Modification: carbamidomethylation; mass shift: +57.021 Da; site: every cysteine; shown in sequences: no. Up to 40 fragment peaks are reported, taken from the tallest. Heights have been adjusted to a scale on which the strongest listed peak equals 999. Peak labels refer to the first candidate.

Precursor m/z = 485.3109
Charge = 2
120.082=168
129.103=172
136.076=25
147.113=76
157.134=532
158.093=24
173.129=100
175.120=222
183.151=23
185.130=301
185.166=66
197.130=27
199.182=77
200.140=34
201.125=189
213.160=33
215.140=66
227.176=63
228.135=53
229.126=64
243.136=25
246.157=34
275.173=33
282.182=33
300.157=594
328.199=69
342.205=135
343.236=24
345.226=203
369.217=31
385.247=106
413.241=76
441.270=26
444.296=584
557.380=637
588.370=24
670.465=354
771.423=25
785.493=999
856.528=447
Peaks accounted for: 175.120 [y1] | 246.157 [y2] | 345.226 [y3] | 444.296 [y4] | 557.380 [y5] | 670.465 [y6] | 785.493 [y7] | 856.528 [y8] | 185.130 [b2] | 300.157 [b3] | 413.241 [b4] | 158.093 [y1-NH3] | 328.199 [y3-NH3] | 157.134 [a2] | 385.247 [a4] | 185.166 [internal-LV-CO] | 199.182 [internal-LL-CO] | 213.160 [internal-LV] | 227.176 [internal-LL] | 342.205 [internal-DLL] | 441.270 [internal-DLLV]
ID: LADLLVVAR
Match confidence: secure
PTMs: none; Formula: C44H80N12O12; Monoisotopic mass: 968.6019 Da; Bond coverage: 8 of 8; Order taken from the database: none

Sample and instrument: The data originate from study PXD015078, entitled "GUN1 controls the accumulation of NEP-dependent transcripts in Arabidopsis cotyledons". Organism: Arabidopsis thaliana. Conditions of this sample: strain: Col-0; genotype: wild type; material: seedlings (cotyledons); treatment: lincomycin; time: 6 days after sowing; extract: soluble protein fraction. Digestion was done with trypsin. Data were collected on Q Exactive.